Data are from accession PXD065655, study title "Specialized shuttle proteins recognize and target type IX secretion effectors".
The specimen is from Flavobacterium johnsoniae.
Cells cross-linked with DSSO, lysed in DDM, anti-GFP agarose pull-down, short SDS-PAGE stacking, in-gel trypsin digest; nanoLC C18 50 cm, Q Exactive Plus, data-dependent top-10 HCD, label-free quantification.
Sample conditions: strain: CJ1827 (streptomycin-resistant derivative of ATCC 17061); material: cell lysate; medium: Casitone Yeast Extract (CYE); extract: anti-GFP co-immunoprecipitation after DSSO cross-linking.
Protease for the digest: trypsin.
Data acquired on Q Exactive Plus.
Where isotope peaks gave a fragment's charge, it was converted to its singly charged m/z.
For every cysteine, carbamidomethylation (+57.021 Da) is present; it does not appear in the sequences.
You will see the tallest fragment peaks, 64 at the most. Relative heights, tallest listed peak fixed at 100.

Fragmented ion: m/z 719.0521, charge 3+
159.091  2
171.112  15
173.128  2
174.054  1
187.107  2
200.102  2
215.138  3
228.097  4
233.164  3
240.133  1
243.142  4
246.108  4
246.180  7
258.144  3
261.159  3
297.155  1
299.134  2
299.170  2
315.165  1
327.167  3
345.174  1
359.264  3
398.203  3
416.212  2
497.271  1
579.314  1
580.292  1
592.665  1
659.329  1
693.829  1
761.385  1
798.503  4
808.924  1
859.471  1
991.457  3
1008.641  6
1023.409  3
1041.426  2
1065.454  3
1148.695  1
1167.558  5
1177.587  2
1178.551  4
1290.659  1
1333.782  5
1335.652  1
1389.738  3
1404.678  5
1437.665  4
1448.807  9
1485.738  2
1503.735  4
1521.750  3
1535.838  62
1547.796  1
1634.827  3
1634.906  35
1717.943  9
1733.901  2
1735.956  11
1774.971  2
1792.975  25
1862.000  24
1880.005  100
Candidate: no confident match
Neutral mass: 2154.134 Da